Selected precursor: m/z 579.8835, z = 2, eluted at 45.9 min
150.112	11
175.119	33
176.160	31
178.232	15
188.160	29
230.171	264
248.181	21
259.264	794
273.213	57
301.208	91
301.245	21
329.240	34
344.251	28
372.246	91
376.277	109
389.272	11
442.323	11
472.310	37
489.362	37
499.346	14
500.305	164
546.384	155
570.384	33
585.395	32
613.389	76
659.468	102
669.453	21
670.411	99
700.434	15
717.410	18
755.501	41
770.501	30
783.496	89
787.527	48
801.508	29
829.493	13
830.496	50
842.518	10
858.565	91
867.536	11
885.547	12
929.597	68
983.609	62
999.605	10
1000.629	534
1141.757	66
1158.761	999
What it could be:
#1 [TMT6plex]-AAQLGLK[TMT6plex] 0.99
Molecular formula: C47[13C]8H97N11[15N]2O13; Precursor error: -1.2 ppm; Cleavages seen: 6 of 6; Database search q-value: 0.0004; Neutral mass: 1157.752 Da
Marked peaks:
parent+	1158.761
whole tag	230.171
b3+	500.305
y3+	546.384
y1+	376.277
y4+	659.468
b5+	670.411
b1+	301.208
b2+	372.246
y6+	858.565
b6+	783.496
b4+	613.389
a1+	273.213
y5+	787.527
a6+	755.501
y2+	489.362
a3+	472.310
a4+	585.395
y5-NH3+	770.501
a2+	344.251

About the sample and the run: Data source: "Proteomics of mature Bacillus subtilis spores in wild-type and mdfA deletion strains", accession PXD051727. Sample from Bacillus subtilis PY79. Recorded for this sample: strain: PY79; material: mature spores; extract: high pH reversed-phase peptide fraction; fraction: 7. Digestion: trypsin. The measurements were made on Orbitrap Fusion.